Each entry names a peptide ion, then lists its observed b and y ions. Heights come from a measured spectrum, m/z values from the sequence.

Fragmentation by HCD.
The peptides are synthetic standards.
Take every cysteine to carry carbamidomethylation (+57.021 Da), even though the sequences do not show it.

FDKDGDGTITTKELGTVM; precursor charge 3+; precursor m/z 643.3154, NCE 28
150.0583	100	y1
249.1267	31	y2
263.1026	25	b2
350.1744	3	y3
418.6747	4	b8++
506.2245	10	b4
525.7405	20	b10++
678.2729	9	b6
704.8332	6	b13++
761.3752	20	b14++
777.4175	8	y7
789.8859	15	b15++
833.4218	7	y16++
836.3421	32	b8
840.4098	50	b16++
878.4652	14	y8
889.9440	33	b17++
949.4261	21	b9
979.5129	26	y9
1050.4739	7	b10
1151.5215	5	b11

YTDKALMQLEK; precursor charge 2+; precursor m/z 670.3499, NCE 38
147.1128	100	y1
265.1183	29	b2
276.1554	48	y2
389.2395	57	y3
480.7810	11	y8++
508.2402	11	b4
517.2980	24	y4
579.2773	33	b5
648.3385	56	y5
692.3614	23	b6
761.4226	64	y6
823.4019	22	b7
832.4597	98	y7
951.4604	11	b8
960.5547	22	y8
1075.5817	32	y9

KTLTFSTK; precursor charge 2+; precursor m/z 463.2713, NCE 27
147.1128	71	y1
230.1499	10	b2
248.1605	10	y2
335.1925	13	y3
343.2340	2	b3
482.2609	12	y4
583.3086	24	y5
591.3501	2	b5
678.3821	6	b6
696.3926	58	y6
779.4298	35	b7
797.4404	100	y7

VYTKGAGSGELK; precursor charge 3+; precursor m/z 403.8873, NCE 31
147.1128	29	y1
260.1969	31	y2
263.1390	5	b2
389.2395	2	y3
423.7376	41	y9++
446.2609	11	y4
474.2614	34	y10++
533.2930	7	y5
555.7931	35	y11++
590.3144	17	y6
661.3515	11	y7
718.3730	100	y8
846.4680	22	y9
947.5156	4	y10

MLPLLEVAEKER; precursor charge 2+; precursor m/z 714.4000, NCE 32
175.1190	4	y1
245.1318	9	b2
304.1616	2	y2
342.1846	5	b3
432.2565	5	y3
455.2686	4	b4
487.2693	10	y8++
543.8113	6	y9++
561.2991	5	y4
568.3527	1	b5
592.3377	100	y10++
632.3362	15	y5
648.8797	5	y11++
697.3953	1	b6
731.4046	14	y6
860.4472	25	y7
973.5313	26	y8
1086.6154	8	y9
1183.6681	25	y10

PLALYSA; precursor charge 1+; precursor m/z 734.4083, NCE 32
177.0870	3	y2
211.1441	32	b2
282.1812	100	b3
340.1503	6	y3
395.2653	34	b4
558.3286	8	b5
645.3607	2	b6

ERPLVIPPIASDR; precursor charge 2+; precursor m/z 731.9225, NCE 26
175.1190	35	y1
286.1510	52	b2
403.2502	2	b7++
543.8372	2	b10++
589.3506	5	y11++
595.3562	4	b5
667.4012	100	y12++
708.4403	16	b6
755.4046	23	y7
868.4887	10	y8
967.5571	3	y9
1015.6299	2	b9
1177.6940	73	y11
1288.7260	30	b12

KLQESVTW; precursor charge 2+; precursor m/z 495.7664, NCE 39
205.0972	100	y1
242.1863	7	b2
306.1448	54	y2
370.2449	12	b3
393.7214	2	b7++
499.2875	9	b4
586.3195	13	b5
685.3879	13	b6
786.4356	4	b7

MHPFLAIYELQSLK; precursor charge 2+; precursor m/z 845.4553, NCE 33
147.1128	3	y1
260.1969	2	y2
269.1067	100	b2
347.2289	4	y3
366.1594	3	b3
475.2875	4	y4
513.2278	2	b4
588.3715	6	y5
626.3119	2	b5
697.3490	2	b6
711.4056	2	y12++
717.4141	4	y6
779.9351	1	y13++
810.4331	2	b7
880.4775	10	y7
993.5615	6	y8
1064.5986	9	y9
1177.6827	5	y10
1324.7511	3	y11
1421.8038	28	y12